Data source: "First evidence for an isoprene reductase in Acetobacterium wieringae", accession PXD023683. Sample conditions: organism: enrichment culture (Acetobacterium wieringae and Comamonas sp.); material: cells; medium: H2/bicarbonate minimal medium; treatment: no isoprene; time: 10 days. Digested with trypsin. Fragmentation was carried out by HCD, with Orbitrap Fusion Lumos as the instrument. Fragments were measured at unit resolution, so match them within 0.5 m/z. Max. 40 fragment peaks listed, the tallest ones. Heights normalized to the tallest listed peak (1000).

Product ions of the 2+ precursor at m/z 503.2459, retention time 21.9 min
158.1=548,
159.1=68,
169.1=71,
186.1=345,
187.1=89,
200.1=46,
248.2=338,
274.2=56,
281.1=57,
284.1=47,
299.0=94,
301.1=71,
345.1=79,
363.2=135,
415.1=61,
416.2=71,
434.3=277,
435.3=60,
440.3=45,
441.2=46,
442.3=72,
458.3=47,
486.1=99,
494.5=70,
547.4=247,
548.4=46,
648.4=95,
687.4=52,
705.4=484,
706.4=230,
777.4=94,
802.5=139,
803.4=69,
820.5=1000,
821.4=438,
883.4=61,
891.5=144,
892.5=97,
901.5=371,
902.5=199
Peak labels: 248.2 is y2, 363.2 is y3, 434.3 is y4, 547.4 is y5, 274.2 is y5^2, 648.4 is y6, 705.4 is y7, 820.5 is y8, 891.5 is y9, 186.1 is b2, 301.1 is b3, 345.1 is y3-H2O, 416.2 is y4-H2O, 687.4 is y7-H2O, 802.5 is y8-H2O, 169.1 is b2-NH3, 284.1 is b3-NH3, 441.2 is b5-H2O, 442.3 is b5-NH3, 158.1 is a2, 494.5 is precursor-H2O^2, 435.3 is y4 iso1, 548.4 is y5 iso1, 706.4 is y7 iso1, 821.4 is y8 iso1, 892.5 is y9 iso1
Candidate peptides:
1. NADGTIADTK (confidence 0.99)
Modified residues: none | Formula: C40H68N12O18 | Error: -0.2 ppm | Explained intensity: 79% | Bonds covered: 8 of 9 | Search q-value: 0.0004 | Stretches of unproven order: T9-K10